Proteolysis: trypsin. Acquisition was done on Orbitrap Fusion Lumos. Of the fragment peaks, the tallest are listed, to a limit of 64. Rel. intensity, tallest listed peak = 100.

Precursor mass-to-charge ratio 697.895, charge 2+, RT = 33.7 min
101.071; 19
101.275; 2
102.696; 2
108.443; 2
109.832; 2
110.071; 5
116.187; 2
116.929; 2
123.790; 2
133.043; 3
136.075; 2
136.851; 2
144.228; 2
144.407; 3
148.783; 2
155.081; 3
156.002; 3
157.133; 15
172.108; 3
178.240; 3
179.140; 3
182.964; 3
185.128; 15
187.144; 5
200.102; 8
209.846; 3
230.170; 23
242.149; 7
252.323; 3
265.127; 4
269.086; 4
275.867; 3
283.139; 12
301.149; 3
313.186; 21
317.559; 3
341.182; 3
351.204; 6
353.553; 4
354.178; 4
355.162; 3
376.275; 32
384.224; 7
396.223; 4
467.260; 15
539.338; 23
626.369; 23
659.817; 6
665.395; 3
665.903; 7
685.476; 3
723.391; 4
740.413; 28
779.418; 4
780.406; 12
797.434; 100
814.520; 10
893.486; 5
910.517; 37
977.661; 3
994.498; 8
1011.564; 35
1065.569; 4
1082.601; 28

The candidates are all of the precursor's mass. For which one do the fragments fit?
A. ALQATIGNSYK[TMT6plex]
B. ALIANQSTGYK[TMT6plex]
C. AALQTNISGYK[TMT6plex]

Option: A; peptide: ALQATIGNSYK[TMT6plex]. How many b and y ions match? 11 for A, 3 for B and 5 for C.

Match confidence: 99%
What each peak is: {"376.28": "y1", "539.34": "y2", "626.37": "y3", "740.41": "y4", "797.43": "y5", "910.52": "y6", "1011.56": "y7", "1082.60": "y8", "185.13": "b2", "313.19": "b3", "384.22": "b4", "723.39": "y4-NH3", "779.42": "y5-H2O", "780.41": "y5-NH3", "893.49": "y6-NH3", "1065.57": "y8-NH3", "467.26": "b5-H2O", "157.13": "a2", "172.11": "internal QA-CO", "200.10": "internal QA", "242.15": "internal LQ", "283.14": "internal QAT-H2O", "301.15": "internal QAT", "101.07": "imm. Q", "136.08": "imm. Y", "230.17": "intact tag"}